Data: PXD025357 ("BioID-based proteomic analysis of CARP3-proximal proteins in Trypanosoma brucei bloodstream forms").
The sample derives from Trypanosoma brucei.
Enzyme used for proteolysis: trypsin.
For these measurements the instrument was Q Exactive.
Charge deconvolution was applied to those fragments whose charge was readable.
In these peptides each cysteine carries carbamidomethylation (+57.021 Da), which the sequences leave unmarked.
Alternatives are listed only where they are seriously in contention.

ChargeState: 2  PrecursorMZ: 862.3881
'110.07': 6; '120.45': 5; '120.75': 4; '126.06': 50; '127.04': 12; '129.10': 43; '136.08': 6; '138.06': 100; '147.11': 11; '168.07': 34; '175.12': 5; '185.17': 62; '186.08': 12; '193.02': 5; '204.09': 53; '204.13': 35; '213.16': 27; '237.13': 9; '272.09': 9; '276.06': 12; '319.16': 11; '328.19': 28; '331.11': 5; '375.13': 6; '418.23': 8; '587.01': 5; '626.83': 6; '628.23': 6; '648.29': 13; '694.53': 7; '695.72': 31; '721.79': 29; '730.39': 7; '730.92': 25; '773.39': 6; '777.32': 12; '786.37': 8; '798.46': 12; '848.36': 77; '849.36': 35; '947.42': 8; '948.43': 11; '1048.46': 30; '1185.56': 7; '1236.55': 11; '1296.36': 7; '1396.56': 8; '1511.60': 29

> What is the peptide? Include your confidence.
LVDCSTTVAEDDVDGK (99%)

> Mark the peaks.
848.36 is y8, 185.17 is a2, 129.10 is y1-H2O, 204.13 is y2, 1048.46 is y10, 1511.60 is y14, 328.19 is b3, 213.16 is b2, 648.29 is y6, 777.32 is y7, 319.16 is y3, 1236.55 is y12, 147.11 is y1, 418.23 is y4, 947.42 is y9, 375.13 is int. VDC

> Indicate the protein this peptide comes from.
Adenylate kinase (Tb11.02.0990, Q386G1), residues 565 to 580.

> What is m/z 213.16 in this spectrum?
What appears at m/z 213.16 is b2, namely the first 2 residues (LV), charge 1+.